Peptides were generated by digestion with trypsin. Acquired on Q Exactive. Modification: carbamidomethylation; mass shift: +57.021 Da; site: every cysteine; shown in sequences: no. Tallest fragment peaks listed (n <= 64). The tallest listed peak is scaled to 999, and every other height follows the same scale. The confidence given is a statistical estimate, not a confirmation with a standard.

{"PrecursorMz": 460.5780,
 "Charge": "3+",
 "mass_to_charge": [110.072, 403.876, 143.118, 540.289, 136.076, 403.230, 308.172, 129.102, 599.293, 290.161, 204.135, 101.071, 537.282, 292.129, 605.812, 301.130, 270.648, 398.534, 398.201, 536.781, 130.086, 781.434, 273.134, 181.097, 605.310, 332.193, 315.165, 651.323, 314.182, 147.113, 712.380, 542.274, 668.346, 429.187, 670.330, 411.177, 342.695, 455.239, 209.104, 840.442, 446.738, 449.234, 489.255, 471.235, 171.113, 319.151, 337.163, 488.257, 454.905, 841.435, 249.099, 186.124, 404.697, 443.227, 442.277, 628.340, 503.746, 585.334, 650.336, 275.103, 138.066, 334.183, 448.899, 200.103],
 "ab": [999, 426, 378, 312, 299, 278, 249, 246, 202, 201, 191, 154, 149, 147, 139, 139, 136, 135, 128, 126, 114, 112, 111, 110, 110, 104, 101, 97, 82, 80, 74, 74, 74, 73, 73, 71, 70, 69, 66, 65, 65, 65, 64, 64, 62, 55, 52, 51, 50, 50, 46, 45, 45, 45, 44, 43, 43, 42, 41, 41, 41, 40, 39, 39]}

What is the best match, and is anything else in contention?
GLHYQIQHAQGK
Posterior probability: 99%

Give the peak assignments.
y(1): 147.113
y(2): 204.135
y(3): 332.193
y(4): 403.230
y(5): 540.289
y(5)++: 270.648
y(6): 668.346
y(7): 781.434
y(9)++: 536.781
y(10)++: 605.310
y(10)+++: 403.876
b(2): 171.113
b(3): 308.172
b(4): 471.235
b(5): 599.293
b(6): 712.380
b(7): 840.442
b(8)++: 489.255
y(1)-H2O: 129.102
y(1)-NH3: 130.086
y(2)-H2O: 186.124
y(3)-H2O: 314.182
y(3)-NH3: 315.165
y(6)-NH3: 651.323
y(8)-NH3++: 446.738
b(3)-H2O: 290.161
a(2): 143.118
p-NH3+++: 454.905
int(AQ): 200.103
int(HA): 209.104
int(HY-CO): 273.134
int(YQ): 292.129
int(HY): 301.130
int(QHA): 337.163
int(HYQ): 429.187
int(LHYQ): 542.274
Q immonium: 101.071
H immonium: 110.072
Y immonium: 136.076
p-NH3+++ iso1: 455.239
y(9)++ iso1: 537.282
y(10)++ iso1: 605.812